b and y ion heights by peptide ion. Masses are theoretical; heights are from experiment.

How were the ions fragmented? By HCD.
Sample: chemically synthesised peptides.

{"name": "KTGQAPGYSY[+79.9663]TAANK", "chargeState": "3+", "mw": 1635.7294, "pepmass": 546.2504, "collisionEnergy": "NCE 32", "data": [[147.113, 10, "y1"], [230.150, 3, "b2"], [243.637, 3, "b5++"], [261.156, 27, "y2"], [287.171, 2, "b3"], [292.164, 2, "b6++"], [332.193, 27, "y3"], [403.230, 25, "y4"], [415.230, 12, "b4"], [417.673, 29, "y7++"], [445.722, 3, "b9++"], [486.267, 77, "b5"], [499.205, 13, "y8++"], [504.278, 49, "y5"], [567.237, 17, "b10++"], [576.242, 46, "y10++"], [583.320, 2, "b6"], [611.761, 5, "y11++"], [617.761, 2, "b11++"], [640.341, 88, "b7"], [747.307, 47, "y6"], [803.405, 34, "b8"], [834.339, 100, "y7"], [890.437, 7, "b9"], [997.403, 12, "y8"], [1054.424, 28, "y9"], [1133.466, 4, "b10"], [1151.477, 6, "y10"]]}

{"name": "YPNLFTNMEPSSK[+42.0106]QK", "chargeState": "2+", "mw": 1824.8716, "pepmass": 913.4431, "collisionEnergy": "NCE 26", "data": [[147.113, 6, "y1"], [261.123, 11, "b2"], [275.171, 9, "y2"], [375.166, 22, "b3"], [445.277, 8, "y3"], [488.250, 31, "b4"], [532.309, 6, "y4"], [635.319, 19, "b5"], [716.394, 100, "y6"], [736.366, 9, "b6"], [831.911, 46, "y14++"], [845.436, 24, "y7"], [850.409, 8, "b7"], [976.477, 26, "y8"], [981.450, 4, "b8"], [1090.520, 40, "y9"], [1110.492, 23, "b9"], [1191.567, 81, "y10"], [1338.636, 63, "y11"], [1451.720, 10, "y12"], [1565.763, 18, "y13"], [1679.773, 3, "b14"]]}

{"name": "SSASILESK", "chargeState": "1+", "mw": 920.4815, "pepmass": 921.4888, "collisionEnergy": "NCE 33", "data": [[147.113, 8, "y1"], [175.071, 9, "b2"], [234.145, 72, "y2"], [246.108, 11, "b3"], [333.140, 74, "b4"], [363.187, 45, "y3"], [446.225, 36, "b5"], [476.271, 100, "y4"], [559.309, 15, "b6"], [589.356, 15, "y5"], [676.388, 31, "y6"], [688.351, 15, "b7"]]}